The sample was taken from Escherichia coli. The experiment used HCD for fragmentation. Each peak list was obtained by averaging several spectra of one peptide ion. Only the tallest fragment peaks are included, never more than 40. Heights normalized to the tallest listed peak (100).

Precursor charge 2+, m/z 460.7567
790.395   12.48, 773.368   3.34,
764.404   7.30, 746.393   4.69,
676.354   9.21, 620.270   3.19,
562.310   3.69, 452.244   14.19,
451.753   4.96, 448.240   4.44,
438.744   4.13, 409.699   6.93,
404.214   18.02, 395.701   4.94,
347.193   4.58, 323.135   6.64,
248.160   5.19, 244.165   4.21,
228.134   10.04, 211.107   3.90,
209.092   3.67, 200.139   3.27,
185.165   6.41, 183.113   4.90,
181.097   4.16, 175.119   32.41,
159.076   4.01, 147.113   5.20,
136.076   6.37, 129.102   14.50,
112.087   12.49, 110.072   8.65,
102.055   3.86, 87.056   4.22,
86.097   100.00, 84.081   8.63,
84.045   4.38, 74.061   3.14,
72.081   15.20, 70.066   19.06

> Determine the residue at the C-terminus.
R, that is, arginine.

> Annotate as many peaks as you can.
175.119	y1
347.193	y5++
404.214	y6++
228.134	b2
746.393	b6
562.310	y4-NH3
676.354	y5-NH3
790.395	y6-NH3
395.701	y6-NH3++
211.107	b2-NH3
200.139	a2
451.753	precursor-H2O++
452.244	precursor-NH3++
74.061	immonium T
86.097	immonium L/I
87.056	immonium N
112.087	immonium R-NH3

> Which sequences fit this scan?
#1 INNTFRR, 98%